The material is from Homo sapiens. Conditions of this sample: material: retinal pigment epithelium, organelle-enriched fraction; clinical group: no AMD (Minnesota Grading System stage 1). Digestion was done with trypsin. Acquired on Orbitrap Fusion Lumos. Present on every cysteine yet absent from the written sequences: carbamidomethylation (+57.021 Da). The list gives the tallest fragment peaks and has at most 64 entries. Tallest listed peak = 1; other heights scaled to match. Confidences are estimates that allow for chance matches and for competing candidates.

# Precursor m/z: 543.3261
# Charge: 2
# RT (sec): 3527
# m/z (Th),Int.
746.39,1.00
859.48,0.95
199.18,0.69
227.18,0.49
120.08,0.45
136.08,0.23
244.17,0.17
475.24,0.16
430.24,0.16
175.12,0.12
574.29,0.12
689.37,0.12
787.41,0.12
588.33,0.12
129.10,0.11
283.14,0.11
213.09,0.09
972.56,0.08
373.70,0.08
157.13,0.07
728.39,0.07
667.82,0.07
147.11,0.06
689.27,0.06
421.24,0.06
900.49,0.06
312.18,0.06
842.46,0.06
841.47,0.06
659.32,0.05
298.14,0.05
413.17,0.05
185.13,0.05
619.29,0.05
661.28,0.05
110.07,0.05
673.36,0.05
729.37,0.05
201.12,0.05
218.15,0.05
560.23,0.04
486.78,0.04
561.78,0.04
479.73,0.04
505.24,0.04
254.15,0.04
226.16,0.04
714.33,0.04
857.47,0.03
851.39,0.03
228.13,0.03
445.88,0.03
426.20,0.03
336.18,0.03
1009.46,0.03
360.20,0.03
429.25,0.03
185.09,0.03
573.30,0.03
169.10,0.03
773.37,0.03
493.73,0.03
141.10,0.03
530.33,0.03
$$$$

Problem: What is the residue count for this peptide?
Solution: 9 residues.

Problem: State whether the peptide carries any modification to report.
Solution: None.

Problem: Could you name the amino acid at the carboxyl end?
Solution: Arginine, R.

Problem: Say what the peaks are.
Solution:
175.12: y1
312.18: y2
475.24: y3
588.33: y4
689.37: y5
746.39: y6
373.70: y6²⁺
859.48: y7
430.24: y7²⁺
972.56: y8
486.78: y8²⁺
227.18: b2
336.18: y5-H2O²⁺
728.39: y6-H2O
729.37: y6-NH3
841.47: y7-H2O
842.46: y7-NH3
421.24: y7-H2O²⁺
199.18: a2
110.07: imm H
136.08: imm Y

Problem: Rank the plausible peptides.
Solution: LLIGTLYHR, confident, 99%
Probable co-eluting peptide: FPAEDEFPDLSAHNNHMAK (4+), giving y1 147.11, y2 218.15, b5 560.23, y6 714.33, y7 851.39, y9 1009.46